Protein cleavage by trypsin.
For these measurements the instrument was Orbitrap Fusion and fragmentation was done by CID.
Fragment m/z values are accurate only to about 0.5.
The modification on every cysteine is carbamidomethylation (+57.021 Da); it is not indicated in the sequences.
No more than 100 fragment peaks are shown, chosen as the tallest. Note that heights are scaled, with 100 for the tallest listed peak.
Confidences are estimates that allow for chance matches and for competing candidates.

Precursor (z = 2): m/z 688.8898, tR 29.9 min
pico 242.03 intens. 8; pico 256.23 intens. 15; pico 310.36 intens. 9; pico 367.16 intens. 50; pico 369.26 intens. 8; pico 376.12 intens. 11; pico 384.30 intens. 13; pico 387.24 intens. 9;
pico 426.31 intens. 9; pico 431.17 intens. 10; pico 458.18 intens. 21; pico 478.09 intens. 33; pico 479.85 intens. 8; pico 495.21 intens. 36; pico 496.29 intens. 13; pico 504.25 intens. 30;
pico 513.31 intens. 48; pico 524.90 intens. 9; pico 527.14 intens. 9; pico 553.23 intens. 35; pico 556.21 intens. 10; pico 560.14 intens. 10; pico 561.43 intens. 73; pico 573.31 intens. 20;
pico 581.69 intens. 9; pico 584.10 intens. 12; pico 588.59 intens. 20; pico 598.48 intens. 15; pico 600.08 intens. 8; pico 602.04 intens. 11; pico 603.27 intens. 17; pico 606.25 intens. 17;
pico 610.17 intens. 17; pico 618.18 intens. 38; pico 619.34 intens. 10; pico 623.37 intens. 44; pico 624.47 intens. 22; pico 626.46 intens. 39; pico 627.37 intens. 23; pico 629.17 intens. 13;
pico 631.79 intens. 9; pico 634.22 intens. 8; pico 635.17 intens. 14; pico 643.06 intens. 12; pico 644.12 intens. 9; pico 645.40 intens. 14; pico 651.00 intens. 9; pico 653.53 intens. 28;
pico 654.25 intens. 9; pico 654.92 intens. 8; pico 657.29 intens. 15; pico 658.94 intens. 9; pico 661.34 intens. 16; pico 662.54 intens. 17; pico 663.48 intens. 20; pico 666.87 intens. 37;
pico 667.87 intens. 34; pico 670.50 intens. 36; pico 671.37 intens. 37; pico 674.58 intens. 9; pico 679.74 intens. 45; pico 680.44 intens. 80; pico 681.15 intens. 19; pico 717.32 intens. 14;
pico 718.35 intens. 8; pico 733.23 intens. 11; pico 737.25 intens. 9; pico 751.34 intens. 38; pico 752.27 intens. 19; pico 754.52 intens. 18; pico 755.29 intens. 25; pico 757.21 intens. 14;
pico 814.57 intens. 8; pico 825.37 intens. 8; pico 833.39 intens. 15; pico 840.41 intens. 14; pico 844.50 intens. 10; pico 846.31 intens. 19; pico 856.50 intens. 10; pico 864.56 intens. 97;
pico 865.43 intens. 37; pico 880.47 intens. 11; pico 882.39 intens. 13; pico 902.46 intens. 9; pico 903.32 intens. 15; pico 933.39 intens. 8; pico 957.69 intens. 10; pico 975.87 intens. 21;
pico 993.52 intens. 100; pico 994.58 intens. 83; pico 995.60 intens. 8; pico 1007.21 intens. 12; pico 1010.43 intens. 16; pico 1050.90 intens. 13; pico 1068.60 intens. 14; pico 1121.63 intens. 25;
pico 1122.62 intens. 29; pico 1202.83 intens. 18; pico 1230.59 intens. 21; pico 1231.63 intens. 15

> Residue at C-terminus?
Lysine, symbol K.

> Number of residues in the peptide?
It contains 12 residues.

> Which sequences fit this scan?
  AAIKELQQQGYK	99%

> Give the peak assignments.
367.16 = y3, 495.21 = y4, 623.37 = y5, 751.34 = y6, 864.56 = y7, 993.52 = y8, 1121.63 = y9, 561.43 = y9(2+), 618.18 = y10(2+), 653.53 = y11(2+), 256.23 = b3, 384.30 = b4, 513.31 = b5, 626.46 = b6, 754.52 = b7, 1230.59 = b11, 679.74 = prec-H2O(2+), 624.47 = y5 iso1, 752.27 = y6 iso1, 865.43 = y7 iso1, 1231.63 = b11 iso1

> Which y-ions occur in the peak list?
y3, y4, y5, y6, y7, y8, y9, y10 and y11.